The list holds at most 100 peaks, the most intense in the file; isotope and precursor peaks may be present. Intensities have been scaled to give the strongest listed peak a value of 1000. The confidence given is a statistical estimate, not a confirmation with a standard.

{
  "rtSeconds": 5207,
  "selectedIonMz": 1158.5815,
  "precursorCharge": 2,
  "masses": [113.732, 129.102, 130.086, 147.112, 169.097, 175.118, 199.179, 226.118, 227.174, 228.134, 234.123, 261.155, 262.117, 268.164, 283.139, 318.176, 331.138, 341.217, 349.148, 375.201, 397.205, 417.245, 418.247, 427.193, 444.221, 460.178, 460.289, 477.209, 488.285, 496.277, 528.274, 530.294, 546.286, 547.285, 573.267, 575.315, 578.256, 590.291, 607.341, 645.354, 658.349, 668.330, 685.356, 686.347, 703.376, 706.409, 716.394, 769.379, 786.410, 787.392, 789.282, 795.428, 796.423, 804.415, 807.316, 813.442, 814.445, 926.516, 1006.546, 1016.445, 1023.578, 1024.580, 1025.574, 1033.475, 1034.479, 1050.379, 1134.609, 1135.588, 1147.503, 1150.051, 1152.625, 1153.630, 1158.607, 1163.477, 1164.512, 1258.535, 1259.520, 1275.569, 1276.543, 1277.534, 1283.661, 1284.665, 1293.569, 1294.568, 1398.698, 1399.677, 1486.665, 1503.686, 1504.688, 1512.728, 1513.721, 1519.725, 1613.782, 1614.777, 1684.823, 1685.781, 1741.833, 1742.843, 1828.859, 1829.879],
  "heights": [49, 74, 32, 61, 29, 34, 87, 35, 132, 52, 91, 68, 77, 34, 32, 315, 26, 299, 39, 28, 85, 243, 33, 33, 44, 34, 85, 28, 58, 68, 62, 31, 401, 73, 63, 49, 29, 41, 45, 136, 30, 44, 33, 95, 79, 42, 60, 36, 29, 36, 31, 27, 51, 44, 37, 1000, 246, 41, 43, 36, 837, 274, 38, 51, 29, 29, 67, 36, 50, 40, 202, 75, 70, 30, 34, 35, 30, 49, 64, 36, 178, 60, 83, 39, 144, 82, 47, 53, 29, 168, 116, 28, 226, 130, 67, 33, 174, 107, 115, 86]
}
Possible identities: {"LLNFSGATNDMEPLPAVEVGNK": "99%"}
Modifications: none | Precursor mass error: +0.7 ppm | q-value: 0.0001 | Observed mass: 2315.148 Da
Ion assignments:
129.10 y1-H2O
130.09 y1-NH3
147.11 y1
169.10 PA internal
199.18 a2
227.17 b2
228.13 LN internal
234.12 NF-CO internal
261.16 y2
262.12 NF internal
268.16 PAV internal
318.18 y3
331.14 NFS-H2O internal
341.22 b3
349.15 NFS internal
375.20 LNF internal
397.21 PAVE internal
417.25 y4
418.25 y4 isotope
460.29 a4
488.29 b4
496.28 PAVEV internal
528.27 y5-H2O
546.29 y5
547.29 y5 isotope
575.32 b5
607.34 PLPAVE internal
645.35 y6
686.35 b7-NH3
703.38 b7
716.39 y7
786.41 b8-H2O
787.39 b8-NH3
795.43 y8-H2O
796.42 y8-NH3
804.42 b8
813.44 y8
814.45 y8 isotope
1006.55 y10-NH3
1023.58 y10
1024.58 y10 isotope
1134.61 y11-H2O
1135.59 y11-NH3
1147.50 b11-NH3
1150.05 parent-NH3++
1152.63 y11
1153.63 y11 isotope
1275.57 b12-H2O
1276.54 b12-NH3
1283.66 y12
1284.67 y12 isotope
1293.57 b12
1294.57 b12 isotope
1398.70 y13
1512.73 y14
1513.72 y14 isotope
1613.78 y15
1614.78 y15 isotope
1684.82 y16
1741.83 y17
1742.84 y17 isotope
1828.86 y18

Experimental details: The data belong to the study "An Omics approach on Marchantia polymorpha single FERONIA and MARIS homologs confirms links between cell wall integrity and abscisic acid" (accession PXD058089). Sample origin: Marchantia polymorpha. Sample conditions: run type: fraction series; material: thallus with rhizoids; pooled conditions: Tak-1, Tak-2, Mpfer-1, Mpmri-1; extract: strong cation exchange fractionation; fraction: SCX fraction 5. For digestion, trypsin was used. MS/MS on Q Exactive Plus, fragmentation by HCD.